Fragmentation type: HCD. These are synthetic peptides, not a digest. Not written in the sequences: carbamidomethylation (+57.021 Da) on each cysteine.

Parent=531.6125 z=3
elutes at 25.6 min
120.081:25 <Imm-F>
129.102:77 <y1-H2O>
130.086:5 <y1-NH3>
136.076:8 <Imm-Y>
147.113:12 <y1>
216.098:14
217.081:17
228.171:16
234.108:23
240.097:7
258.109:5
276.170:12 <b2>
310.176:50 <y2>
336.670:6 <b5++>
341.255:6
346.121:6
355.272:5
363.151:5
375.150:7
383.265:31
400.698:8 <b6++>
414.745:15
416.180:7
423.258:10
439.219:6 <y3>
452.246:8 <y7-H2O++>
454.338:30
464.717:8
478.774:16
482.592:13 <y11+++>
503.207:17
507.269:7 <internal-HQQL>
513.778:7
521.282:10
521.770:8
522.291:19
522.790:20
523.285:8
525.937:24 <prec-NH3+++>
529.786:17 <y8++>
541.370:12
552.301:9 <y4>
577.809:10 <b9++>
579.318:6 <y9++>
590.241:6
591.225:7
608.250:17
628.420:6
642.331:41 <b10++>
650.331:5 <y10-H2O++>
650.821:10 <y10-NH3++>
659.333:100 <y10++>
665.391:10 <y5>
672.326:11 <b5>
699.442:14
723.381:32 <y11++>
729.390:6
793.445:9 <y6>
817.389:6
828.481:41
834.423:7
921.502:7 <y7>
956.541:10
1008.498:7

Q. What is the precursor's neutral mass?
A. Multiplying (m/z − 1.00728) by 3 gives a neutral mass of 1591.816 Da.

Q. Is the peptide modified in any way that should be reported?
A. No, nothing to report.

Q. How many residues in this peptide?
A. Number of residues: 12.

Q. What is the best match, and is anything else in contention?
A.
#1 FKCVHQQLLEYK - 99%